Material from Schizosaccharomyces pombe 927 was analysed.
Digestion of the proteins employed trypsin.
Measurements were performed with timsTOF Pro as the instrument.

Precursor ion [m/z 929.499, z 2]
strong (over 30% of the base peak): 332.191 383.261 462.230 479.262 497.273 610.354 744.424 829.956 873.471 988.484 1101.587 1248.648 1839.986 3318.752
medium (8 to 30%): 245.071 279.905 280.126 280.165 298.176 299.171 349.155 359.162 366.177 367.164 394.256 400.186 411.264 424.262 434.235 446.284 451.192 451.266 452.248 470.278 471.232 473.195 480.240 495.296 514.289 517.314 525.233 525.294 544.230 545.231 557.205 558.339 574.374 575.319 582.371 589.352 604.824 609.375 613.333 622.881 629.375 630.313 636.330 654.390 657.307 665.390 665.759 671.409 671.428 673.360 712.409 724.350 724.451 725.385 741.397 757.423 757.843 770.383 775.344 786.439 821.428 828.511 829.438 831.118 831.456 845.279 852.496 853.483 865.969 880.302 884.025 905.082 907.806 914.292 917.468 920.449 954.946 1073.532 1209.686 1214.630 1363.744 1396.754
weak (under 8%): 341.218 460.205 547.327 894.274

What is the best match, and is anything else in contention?
QAPSIIFIDELDAIGQK - high, 99%

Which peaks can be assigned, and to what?
y3 = 332.191, y7 = 744.424, y8 = 873.471, y9 = 988.484, y10 = 1101.587, y11 = 1248.648, y15^2 = 829.956, b5 = 497.273, b6 = 610.354, b7 = 757.423, y6-18 = 613.333, y15-17^2 = 821.428, b3-17 = 280.126, b4-18 = 366.177, b4-17 = 367.164, b5-18 = 479.262, b5-17 = 480.240, b8-18 = 852.496, b8-17 = 853.483, int(PSI-18) = 280.165, int(PSI) = 298.176, int(IGQ) = 299.171, int(PSIIFI) = 671.409